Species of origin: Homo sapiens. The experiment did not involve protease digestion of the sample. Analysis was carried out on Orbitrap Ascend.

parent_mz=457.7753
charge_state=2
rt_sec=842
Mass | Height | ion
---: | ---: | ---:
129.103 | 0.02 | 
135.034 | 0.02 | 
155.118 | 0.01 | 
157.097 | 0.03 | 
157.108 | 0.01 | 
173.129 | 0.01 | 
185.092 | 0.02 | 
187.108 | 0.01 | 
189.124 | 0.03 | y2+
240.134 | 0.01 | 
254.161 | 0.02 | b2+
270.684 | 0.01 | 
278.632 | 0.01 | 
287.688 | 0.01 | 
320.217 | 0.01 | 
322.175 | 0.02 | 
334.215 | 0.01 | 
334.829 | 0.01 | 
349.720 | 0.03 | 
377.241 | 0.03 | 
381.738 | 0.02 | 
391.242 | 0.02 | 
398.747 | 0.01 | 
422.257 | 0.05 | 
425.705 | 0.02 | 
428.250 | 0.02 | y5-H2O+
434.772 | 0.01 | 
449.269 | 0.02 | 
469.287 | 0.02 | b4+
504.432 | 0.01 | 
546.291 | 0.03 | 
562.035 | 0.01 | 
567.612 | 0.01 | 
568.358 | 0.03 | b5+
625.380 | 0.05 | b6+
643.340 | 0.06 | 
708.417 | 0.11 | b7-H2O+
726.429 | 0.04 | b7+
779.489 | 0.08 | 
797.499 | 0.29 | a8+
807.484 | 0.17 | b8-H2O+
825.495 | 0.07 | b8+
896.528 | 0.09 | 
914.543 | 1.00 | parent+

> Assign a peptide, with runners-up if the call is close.
RPSKVGTVA
Conf.: firm

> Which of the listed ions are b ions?
b2, b4, b5, b6, b7 and b8.